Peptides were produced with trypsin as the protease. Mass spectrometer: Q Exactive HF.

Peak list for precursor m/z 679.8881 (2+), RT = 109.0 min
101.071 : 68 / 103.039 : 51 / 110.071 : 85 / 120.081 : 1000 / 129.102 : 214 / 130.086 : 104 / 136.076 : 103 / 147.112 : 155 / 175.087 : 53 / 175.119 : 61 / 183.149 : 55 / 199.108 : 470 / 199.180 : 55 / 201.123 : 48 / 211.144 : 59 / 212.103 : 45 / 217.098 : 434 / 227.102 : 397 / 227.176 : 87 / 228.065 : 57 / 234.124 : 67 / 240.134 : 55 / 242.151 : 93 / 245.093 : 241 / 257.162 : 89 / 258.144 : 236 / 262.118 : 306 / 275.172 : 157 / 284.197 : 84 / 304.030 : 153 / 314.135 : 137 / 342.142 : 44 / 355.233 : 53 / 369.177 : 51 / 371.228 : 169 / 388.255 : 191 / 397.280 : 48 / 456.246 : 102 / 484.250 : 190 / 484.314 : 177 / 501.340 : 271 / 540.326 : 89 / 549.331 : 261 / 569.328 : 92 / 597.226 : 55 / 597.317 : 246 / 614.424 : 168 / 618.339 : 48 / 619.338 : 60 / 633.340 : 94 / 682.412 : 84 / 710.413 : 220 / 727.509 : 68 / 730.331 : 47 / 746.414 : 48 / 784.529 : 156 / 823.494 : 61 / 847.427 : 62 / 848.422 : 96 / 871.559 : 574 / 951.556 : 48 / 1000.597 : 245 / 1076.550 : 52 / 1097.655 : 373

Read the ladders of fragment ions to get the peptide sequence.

The precursor at m/z 679.8881 with charge 2+ has a neutral mass of 1357.762 Da.

y ladder as read from the C-terminus, with water plus a proton (19.018) as the base:
y1 147.112: +128.094 = K
y2 275.172: +128.060 = Q
y3 388.255: +113.083 = L/I
y4 501.340: +113.085 = L/I
y5 614.424: +113.084 = L/I
y6 727.509: +113.085 = L/I
y7 784.529: +57.020 = G
y8 871.559: +87.030 = S
y9 1000.597: +129.038 = E
y10 1097.655: +97.058 = P
From the last y ion to the whole peptide (MH+): 261.11 = a gap that may be F + N (this step gives no order)

Putting the steps together: [261.11]PESGLLLLQK. This is not a full sequence. L is written for L/I.

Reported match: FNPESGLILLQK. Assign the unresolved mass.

FN accounts for the 261.11 gap (calc. 261.111).
The whole peptide comes to 1357.761 Da, against 1357.762 measured.

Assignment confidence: confident
Annotated peaks:
imm F 120.08
y8 871.56
internal PE-CO 199.11
internal PE 227.10
y10 1097.66
b2 262.12
y4 501.34
y10++ 549.33
y9 1000.60
b2-NH3 245.09
y2-NH3 258.14
y1-H2O 129.10
y3 388.26
y4-NH3 484.31
y3-NH3 371.23
y5 614.42
y2 275.17
y7 784.53
y1 147.11
internal PES 314.14
y1-NH3 130.09
internal LQ 242.15
y2-H2O 257.16
y10-H2O++ 540.33
internal LI 227.18
internal GLI 284.20
y6 727.51
imm Q 101.07
a2 234.12
internal LI-CO 199.18
internal LLQ 355.23
internal GLIL 397.28
internal NP 212.10
b3-NH3 342.14